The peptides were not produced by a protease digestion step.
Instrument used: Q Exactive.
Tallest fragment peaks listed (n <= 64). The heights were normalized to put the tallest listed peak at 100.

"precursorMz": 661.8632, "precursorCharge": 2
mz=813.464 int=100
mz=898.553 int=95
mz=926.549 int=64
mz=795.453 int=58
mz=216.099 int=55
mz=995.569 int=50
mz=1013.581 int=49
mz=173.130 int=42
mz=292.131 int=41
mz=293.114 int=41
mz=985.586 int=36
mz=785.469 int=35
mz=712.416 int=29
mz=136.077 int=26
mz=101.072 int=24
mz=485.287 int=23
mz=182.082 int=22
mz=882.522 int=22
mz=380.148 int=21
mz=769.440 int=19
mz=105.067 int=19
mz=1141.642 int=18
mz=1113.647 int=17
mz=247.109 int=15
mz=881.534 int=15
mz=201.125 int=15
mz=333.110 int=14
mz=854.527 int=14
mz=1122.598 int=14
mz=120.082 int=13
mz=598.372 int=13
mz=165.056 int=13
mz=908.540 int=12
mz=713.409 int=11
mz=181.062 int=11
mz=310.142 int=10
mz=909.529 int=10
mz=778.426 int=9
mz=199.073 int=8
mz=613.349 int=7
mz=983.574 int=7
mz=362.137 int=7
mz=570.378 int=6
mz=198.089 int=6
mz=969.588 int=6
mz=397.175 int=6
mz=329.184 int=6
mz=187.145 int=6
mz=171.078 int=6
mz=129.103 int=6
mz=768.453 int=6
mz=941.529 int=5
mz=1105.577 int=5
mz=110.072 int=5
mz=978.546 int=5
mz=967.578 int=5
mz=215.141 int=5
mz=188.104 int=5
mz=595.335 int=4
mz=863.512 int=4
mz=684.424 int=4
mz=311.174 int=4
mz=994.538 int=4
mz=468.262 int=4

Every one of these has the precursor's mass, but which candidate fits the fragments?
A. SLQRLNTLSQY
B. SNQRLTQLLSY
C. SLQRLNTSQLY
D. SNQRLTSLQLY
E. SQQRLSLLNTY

The answer is A, SLQRLNTLSQY. Series b and y, matched ions: 14 for A, 3 for B, 10 for C, 2 for D and 7 for E.

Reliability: very likely, 90%
Peak identities: 182.082 [y1+], 310.142 [y2+], 397.175 [y3+], 994.538 [y8+], 1122.598 [y9+], 201.125 [b2+], 329.184 [b3+], 485.287 [b4+], 598.372 [b5+], 712.416 [b6+], 813.464 [b7+], 926.549 [b8+], 1013.581 [b9+], 1141.642 [b10+], 292.131 [y2-H2O+], 293.114 [y2-NH3+], 380.148 [y3-NH3+], 1105.577 [y9-NH3+], 311.174 [b3-H2O+], 468.262 [b4-NH3+], 795.453 [b7-H2O+], 908.540 [b8-H2O+], 909.529 [b8-NH3+], 995.569 [b9-H2O+], 173.130 [a2+], 570.378 [a5+], 684.424 [a6+], 785.469 [a7+], 898.553 [a8+], 985.586 [a9+], 1113.647 [a10+], 187.145 [internal TL-CO], 188.104 [internal NT-CO], 198.089 [internal NT-H2O], 215.141 [internal TL], 216.099 [internal NT], 101.072 [immonium Q], 136.077 [immonium Y]